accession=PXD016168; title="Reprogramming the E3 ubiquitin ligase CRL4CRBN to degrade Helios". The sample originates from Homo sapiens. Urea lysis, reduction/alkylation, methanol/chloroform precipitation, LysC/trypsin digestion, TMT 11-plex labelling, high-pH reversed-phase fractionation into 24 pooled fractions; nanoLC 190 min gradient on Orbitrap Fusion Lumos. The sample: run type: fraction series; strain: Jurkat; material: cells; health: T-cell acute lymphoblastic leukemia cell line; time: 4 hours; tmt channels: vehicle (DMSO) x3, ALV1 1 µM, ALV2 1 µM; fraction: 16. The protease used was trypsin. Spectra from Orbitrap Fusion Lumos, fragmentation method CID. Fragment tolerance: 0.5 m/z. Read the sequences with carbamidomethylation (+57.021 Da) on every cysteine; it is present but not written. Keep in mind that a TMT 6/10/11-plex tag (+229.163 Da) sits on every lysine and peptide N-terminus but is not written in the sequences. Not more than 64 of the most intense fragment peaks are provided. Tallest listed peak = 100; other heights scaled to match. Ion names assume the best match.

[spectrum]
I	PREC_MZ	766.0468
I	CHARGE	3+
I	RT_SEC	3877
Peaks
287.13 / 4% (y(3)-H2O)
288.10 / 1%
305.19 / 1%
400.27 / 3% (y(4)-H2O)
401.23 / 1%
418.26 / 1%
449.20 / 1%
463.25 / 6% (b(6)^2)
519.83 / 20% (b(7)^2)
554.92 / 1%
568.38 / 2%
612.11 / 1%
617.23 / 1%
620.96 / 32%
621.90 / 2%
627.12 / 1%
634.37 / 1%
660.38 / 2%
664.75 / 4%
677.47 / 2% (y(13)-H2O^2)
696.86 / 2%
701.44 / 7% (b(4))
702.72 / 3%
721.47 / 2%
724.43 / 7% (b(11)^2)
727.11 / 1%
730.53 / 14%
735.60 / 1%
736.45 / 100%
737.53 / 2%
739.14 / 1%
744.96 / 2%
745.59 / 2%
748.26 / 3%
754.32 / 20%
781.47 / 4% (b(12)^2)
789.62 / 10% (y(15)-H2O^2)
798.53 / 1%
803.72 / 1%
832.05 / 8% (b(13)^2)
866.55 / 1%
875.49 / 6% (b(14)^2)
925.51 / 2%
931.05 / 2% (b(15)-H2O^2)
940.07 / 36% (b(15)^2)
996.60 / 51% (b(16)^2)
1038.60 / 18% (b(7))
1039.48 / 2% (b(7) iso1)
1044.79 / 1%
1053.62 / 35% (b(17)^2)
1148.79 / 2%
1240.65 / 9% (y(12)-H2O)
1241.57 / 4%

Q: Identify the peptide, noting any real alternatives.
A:
1. ENLDSHLPPSQNTSELNTA - very high, 99%

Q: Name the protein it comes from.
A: Cyclin-dependent kinase 6 (CDK6, Q00534), residues 308 to 326.